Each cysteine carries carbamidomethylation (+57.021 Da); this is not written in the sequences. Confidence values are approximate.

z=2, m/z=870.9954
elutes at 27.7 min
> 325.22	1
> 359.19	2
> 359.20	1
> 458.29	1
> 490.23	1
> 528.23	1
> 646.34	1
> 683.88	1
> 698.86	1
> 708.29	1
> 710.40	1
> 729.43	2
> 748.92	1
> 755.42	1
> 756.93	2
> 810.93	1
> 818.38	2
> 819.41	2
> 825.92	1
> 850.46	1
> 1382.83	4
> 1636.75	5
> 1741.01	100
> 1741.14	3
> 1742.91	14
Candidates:
#1 TKEPKVETVTLGPSVR (possible, 60%)
Precursor neutral mass: 1739.976 Da
Fragment ions:
359.19: b3
729.43: y7
1382.83: y13

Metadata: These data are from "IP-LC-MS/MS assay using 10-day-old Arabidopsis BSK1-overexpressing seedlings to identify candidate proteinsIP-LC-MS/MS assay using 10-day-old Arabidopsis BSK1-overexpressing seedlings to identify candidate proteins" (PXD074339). Sampled organism(s): Arabidopsis thaliana. Experimental condition: material: seedlings; time: 10 days; extract: anti-GFP immunoprecipitation. The protease here was trypsin. Fragmentation was carried out by CID, with timsTOF Pro as the instrument.